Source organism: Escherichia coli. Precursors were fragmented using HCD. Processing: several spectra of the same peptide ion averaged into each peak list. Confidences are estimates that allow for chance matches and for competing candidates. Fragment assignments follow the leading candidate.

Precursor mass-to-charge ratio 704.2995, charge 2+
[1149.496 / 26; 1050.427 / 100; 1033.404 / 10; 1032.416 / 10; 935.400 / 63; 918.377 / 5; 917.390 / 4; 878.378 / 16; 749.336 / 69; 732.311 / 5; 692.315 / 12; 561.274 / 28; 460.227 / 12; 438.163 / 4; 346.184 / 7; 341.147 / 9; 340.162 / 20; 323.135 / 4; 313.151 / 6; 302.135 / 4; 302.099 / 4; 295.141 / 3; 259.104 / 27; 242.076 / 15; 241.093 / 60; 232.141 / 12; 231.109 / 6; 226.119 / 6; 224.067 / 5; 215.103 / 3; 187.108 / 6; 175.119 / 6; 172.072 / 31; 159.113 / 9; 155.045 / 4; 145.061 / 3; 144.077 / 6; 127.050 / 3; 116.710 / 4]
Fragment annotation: 175.119 = y1+, 232.141 = y2+, 346.184 = y3+, 460.227 = y4+, 561.274 = y5+, 692.315 = y6+, 749.336 = y7+, 878.378 = y8+, 935.400 = y9+, 1050.427 = y10+, 1149.496 = y11+, 172.072 = b2+, 259.104 = b3+, 732.311 = y7-NH3+, 917.390 = y9-H2O+, 918.377 = y9-NH3+, 1032.416 = y10-H2O+, 1033.404 = y10-NH3+, 155.045 = b2-NH3+, 241.093 = b3-H2O+, 242.076 = b3-NH3+, 340.162 = b4-H2O+, 341.147 = b4-NH3+, 144.077 = a2+, 231.109 = a3+, 127.050 = GS-H2O internal, 145.061 = GS internal, 159.113 = SV-CO internal, 187.108 = SV internal, 215.103 = VD internal, 302.099 = DGE internal, 302.135 = SVD internal
Match: NGSVDGEGMTNNGR
Certainty: very strong, 99%
Other contenders: none found
PTMs: none
Formula: C52H86N20O24S
Bond coverage: 12 of 13